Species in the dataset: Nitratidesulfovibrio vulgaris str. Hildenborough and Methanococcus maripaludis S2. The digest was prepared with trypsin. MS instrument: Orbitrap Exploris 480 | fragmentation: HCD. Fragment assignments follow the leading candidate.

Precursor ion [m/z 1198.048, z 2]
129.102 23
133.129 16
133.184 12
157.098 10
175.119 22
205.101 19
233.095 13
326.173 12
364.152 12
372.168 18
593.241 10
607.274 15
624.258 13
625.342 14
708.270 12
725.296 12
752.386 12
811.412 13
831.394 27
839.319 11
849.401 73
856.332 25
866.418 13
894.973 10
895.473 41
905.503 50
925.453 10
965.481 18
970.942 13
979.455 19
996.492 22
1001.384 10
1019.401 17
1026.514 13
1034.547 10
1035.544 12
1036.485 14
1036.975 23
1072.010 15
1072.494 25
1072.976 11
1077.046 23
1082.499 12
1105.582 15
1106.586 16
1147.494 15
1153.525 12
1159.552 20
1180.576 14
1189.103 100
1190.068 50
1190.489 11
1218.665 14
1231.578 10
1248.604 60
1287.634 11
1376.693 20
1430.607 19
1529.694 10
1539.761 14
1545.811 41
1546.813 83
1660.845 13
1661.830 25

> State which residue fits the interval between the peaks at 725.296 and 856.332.
With a residue mass of 131.040, methionine (M) matches the gap of 131.036.

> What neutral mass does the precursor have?
2394.081 Da, which is the difference m/z − 1.00728 multiplied by 2.

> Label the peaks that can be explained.
752.386 is y6; 866.418 is y7 +N; 965.481 is y8 +V; 1248.604 is y11 +PAD; 1376.693 is y12 +K; 1539.761 is y13 +Y; 233.095 is b2 +TM; 725.296 is b7; 856.332 is b8 +M; 1019.401 is b9 +Y; 1147.494 is b10 +K; 1430.607 is b13 +PAD; 1529.694 is b14 +V; 979.455 is b17(2+) +NKW; 1036.485 is b18(2+) +N; 1072.010 is b19(2+) +A; 1153.525 is b20(2+) +Y; 849.401 is y7-17; 1231.578 is y11-17; 593.241 is b6-18; 708.270 is b7-17; 839.319 is b8-17; 1001.384 is b9-18; 970.942 is b17-17(2+); 205.101 is a2; 372.168 is int(WNA)

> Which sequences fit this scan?
TMSSGFNMYKPADVNKWNAYA - 99%

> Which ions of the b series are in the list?
b2, b7, b8, b9, b10, b13, b14, b17, b18, b19 and b20.

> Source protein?
Methyl-coenzyme M reductase subunit beta (mcrB, Q6LWZ9, Methanococcus maripaludis), residues 286 to 306.